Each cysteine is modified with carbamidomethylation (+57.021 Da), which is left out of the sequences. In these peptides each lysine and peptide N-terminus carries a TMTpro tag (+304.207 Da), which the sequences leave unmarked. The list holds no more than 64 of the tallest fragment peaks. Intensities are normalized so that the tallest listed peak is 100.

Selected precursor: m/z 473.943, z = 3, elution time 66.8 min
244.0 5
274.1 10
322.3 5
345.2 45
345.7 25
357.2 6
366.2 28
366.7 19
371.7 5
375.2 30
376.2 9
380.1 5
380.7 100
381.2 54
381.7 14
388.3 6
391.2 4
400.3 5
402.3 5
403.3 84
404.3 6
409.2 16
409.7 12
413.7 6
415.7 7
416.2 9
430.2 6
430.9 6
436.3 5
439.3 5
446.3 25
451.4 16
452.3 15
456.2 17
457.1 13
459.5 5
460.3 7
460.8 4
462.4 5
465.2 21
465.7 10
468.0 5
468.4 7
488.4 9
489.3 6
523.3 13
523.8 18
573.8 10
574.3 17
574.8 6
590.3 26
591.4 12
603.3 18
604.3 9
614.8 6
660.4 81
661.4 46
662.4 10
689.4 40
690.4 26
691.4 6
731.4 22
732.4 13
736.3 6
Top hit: VGEVAGDLTVR
Certainty: secure, 99%
Other possibilities: none in contention
Monoisotopic mass: 1418.8054 Da | Intensity explained: 50% | Bond coverage: 7 of 10 | Taxon: Streptomyces formicae | Residues the ladder does not order: V1-E3, V10-R11
Fragment ions: {"274.1": "y_2", "375.2": "y_3", "488.4": "y_4", "603.3": "y_5", "660.4": "y_6", "731.4": "y_7", "366.2": "y_7(2+)", "590.3": "b_3", "689.4": "b_4", "345.2": "b_4(2+)", "380.7": "b_5(2+)", "409.2": "b_6(2+)", "523.8": "b_8(2+)", "573.8": "b_9(2+)", "376.2": "y_3 isotope", "591.4": "b_3 isotope", "604.3": "y_5 isotope", "661.4": "y_6 isotope", "732.4": "y_7 isotope"}

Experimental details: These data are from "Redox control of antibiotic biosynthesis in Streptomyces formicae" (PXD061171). Species of origin: Streptomyces formicae. The sample: material: whole-cell biomass; medium: SFM agar; time: 5 days growth. Proteins were cut into peptides with trypsin. The instrument in this experiment was Orbitrap Eclipse; ions were fragmented by CID. Fragment masses are of low resolution, good to about 0.5 m/z.